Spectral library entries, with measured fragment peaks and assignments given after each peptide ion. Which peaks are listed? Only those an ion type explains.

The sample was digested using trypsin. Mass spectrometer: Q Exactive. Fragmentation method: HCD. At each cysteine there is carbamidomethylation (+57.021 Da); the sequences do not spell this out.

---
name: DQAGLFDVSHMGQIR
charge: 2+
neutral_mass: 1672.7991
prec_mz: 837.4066
data:
  120.081: 274  # imm(F)
  129.066: 125  # internal AG
  175.119: 323  # y1
  214.155: 45  # internal QI-28
  216.097: 48  # a2
  226.083: 158  # b2-18
  227.067: 193  # b2-17
  242.150: 176  # internal QI
  244.093: 999  # b2
  263.103: 80  # internal FD
  288.204: 70  # y2
  297.120: 58  # b3-18
  298.104: 51  # b3-17
  315.130: 283  # b3
  318.184: 56  # internal GLF
  354.140: 63  # b4-18
  355.125: 435  # b4-17
  372.152: 327  # b4
  376.184: 63  # internal LFD
  416.259: 45  # y3
  433.211: 74  # internal GLFD
  457.242: 87  # a5
  468.210: 64  # b5-17
  473.284: 360  # y4
  485.237: 58  # b5
  521.760: 125  # y9(2+)
  595.292: 134  # y10(2+)
  604.325: 304  # y5
  680.348: 69  # y12(2+)
  715.865: 112  # y13(2+)
  741.383: 378  # y6
  828.415: 769  # y7
  927.485: 609  # y8
  1025.476: 56  # y9-17
  1042.504: 630  # y9
  1172.545: 55  # y10-17
  1189.578: 618  # y10
  1359.682: 269  # y12
  1430.718: 142  # y13
Probability correct: 98%

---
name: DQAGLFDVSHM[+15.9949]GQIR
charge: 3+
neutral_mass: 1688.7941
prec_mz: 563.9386
data:
  120.080: 721  # imm(F)
  175.118: 346  # y1
  216.098: 113  # a2
  226.081: 362  # b2-18
  227.066: 426  # b2-17
  242.150: 236  # internal AGL
  244.092: 999  # b2
  297.117: 73  # b3-18
  315.130: 163  # b3
  347.192: 193  # y6-64(2+)
  355.125: 119  # b4-17
  376.187: 115  # internal LFD
  379.194: 143  # y6(2+)
  390.709: 139  # y7-64(2+)
  413.700: 77  # y7-18(2+)
  422.708: 117  # y7(2+)
  433.208: 78  # internal GLFD
  440.243: 83  # y8-64(2+)
  472.239: 87  # y8(2+)
  473.282: 379  # y4
  497.754: 138  # y9-64(2+)
  529.756: 125  # y9(2+)
  556.320: 504  # y5-64
  571.294: 308  # y10-64(2+)
  603.292: 131  # y10(2+)
  620.318: 191  # y5
  693.375: 286  # y6-64
  757.376: 165  # y6
  780.409: 695  # y7-64
  844.405: 252  # y7
  943.474: 69  # y8
  994.500: 401  # y9-64
  1058.505: 72  # y9
  1141.571: 85  # y10-64
Probability correct: 99%